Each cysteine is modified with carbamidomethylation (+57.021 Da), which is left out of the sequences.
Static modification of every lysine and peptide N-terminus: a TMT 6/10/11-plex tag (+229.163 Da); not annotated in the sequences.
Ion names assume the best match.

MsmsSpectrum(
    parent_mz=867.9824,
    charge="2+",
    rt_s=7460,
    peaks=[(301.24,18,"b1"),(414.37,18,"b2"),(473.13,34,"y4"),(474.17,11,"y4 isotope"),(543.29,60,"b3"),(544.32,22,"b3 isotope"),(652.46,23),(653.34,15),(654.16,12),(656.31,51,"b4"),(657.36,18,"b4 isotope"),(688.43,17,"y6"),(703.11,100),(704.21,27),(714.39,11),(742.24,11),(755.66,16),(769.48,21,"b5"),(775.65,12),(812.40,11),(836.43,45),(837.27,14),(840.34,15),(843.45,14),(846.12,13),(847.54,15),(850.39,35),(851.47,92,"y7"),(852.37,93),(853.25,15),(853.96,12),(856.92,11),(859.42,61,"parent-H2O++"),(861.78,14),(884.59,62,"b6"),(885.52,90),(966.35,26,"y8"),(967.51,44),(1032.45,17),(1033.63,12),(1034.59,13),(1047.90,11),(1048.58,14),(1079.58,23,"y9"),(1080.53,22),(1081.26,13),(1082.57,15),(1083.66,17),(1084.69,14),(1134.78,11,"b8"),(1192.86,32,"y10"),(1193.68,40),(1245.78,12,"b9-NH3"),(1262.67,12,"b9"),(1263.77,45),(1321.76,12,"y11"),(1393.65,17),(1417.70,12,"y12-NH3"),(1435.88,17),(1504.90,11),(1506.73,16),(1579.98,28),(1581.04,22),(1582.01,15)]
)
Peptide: ALELLN[+0.9840]YSQIQGR
Conf.: 0.99
Mods: deamidation on N6
Intensity explained: 38%
Protein match: Polyadenylate-binding protein (PAPYR_3454, A0ABQ8UML7)
Residues: 594-606
Organism: Paratrimastix pyriformis
Precursor neutral mass: 1733.950 Da
Order not fixed by the main ion series: I10-R13

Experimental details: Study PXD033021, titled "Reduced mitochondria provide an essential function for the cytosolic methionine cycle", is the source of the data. Organism: Paratrimastix pyriformis. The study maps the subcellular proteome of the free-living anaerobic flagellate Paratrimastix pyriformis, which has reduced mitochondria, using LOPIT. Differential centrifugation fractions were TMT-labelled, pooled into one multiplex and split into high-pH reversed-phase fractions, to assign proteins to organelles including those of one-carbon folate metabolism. Sample conditions: material: cells; tmt channels: differential centrifugation subcellular fractions (LOPIT). Peptides were generated by digestion with trypsin. Acquired on Orbitrap Fusion with CID. MS2 resolution: low (0.5 m/z tolerance).